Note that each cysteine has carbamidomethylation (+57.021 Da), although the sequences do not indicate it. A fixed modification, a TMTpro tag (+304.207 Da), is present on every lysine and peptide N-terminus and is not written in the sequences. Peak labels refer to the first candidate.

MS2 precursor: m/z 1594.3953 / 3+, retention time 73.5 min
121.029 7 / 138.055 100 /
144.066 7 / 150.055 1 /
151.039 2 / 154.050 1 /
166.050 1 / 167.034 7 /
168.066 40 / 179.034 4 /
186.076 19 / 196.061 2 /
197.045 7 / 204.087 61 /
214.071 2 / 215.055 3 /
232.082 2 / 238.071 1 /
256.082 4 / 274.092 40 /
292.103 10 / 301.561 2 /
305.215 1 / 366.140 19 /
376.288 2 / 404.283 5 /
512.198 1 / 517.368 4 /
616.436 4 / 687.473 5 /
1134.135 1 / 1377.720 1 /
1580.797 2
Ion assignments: none
Proposed sequence: unassigned
Measured neutral mass: 4780.164 Da

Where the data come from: The origin of the sample is Mus musculus. Sample conditions: material: brain. Digestion was done with trypsin. Tandem mass spectra were obtained on Q Exactive HF by means of HCD fragmentation.